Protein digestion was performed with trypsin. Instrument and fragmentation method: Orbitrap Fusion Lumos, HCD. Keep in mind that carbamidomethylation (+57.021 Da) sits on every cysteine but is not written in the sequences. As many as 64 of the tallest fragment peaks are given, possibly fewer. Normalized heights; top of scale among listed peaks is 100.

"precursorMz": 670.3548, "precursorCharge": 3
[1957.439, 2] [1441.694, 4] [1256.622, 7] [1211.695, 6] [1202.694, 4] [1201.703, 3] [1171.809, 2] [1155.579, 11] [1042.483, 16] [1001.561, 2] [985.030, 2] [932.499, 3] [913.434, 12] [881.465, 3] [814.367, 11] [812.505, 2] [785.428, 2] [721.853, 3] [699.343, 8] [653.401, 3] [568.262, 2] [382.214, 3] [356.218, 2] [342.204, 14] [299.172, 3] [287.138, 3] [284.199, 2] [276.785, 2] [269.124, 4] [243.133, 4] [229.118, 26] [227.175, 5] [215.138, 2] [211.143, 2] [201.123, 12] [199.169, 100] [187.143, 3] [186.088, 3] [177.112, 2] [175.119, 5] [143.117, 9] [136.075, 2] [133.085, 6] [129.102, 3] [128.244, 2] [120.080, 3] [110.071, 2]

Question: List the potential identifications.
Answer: VELLIGQTLEVDCNLHR, 0.99

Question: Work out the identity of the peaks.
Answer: [(110.07, "immonium H"), (175.12, "y1"), (201.12, "a2"), (229.12, "b2"), (269.12, "int. GQT-H2O"), (284.20, "int. LIG"), (287.14, "int. GQT"), (299.17, "int. IGQ"), (342.20, "b3"), (356.22, "int. ELL"), (699.34, "y5"), (814.37, "y6"), (913.43, "y7"), (1042.48, "y8"), (1155.58, "y9"), (1256.62, "y10"), (1441.69, "y12")]

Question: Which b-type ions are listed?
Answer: b2 and b3.

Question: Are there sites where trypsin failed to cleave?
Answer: Zero missed sites.